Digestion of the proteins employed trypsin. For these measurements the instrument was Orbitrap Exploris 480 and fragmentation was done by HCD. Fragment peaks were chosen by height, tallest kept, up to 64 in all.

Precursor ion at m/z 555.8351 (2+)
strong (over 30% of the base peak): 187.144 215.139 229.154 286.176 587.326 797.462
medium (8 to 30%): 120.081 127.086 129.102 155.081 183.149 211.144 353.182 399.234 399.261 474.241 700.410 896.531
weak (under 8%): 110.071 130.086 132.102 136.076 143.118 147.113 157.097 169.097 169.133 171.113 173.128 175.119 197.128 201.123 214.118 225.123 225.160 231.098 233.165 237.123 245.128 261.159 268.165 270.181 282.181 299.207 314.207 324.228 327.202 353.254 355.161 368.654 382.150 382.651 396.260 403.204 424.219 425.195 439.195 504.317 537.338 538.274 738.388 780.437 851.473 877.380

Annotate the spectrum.
175.12 y1; 403.20 y3; 474.24 y4; 587.33 y5; 700.41 y6; 797.46 y7; 399.23 y7++; 896.53 y8; 215.14 b2; 314.21 b3; 780.44 y7-NH3; 197.13 b2-H2O; 187.14 a2; 183.15 internal-PL-CO; 211.14 internal-PL; 324.23 internal-PLL

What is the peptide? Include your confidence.
TLVPLLANNR
P(correct): 99%

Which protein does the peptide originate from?
S-arrestin (SAG, P08168), residues 279 to 288.